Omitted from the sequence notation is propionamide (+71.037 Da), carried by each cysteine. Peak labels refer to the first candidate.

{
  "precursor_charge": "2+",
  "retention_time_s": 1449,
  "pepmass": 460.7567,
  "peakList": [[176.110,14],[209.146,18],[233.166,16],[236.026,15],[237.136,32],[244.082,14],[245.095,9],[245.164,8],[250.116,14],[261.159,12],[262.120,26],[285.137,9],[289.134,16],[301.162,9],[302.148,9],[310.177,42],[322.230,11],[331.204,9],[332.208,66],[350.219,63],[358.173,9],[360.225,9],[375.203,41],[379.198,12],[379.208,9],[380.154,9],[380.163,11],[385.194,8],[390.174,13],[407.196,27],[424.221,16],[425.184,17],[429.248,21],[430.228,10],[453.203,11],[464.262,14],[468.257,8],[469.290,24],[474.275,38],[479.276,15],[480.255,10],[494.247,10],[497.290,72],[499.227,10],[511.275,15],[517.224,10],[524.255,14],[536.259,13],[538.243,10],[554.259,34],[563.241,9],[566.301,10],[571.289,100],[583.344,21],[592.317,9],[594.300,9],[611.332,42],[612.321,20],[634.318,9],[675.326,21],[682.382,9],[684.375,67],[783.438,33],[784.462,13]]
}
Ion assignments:
ion	m/z
y2 +YK	310.177
y3 +N	424.221
y4 +F	571.289
y5 +I	684.375
y6 +V	783.438
b2 +HV	237.136
b3 +I	350.219
b4 +F	497.290
b5 +N	611.332
y3-NH3	407.196
y4-NH3	554.259
b3-H2O	332.208
b4-H2O	479.276
b5-NH3	594.300
a4	469.290
internal IF-CO	233.166
internal IF	261.159
internal FN	262.120
internal IFN	375.203
internal FNY	425.184
internal VIFN	474.275
ID: HVIFNYK
Assignment confidence: 0.98
PTMs: none | Precursor error: +7.9 ppm | Share of listed intensity explained: 61% | Bond coverage: 5 of 6 | Source protein: Calreticulin (CALR, P27797) | Residues: 145-151 | Measured neutral mass: 919.499 Da | Peptide ends: one end was not made by the enzyme

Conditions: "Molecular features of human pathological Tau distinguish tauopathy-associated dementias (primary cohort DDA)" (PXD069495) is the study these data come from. Species sampled: Homo sapiens. Recorded for this sample: material: cerebral cortex; clinical group: chronic traumatic encephalopathy; extract: sarkosyl-insoluble fraction. Proteolytic enzyme: trypsin. The data come from timsTOF Pro.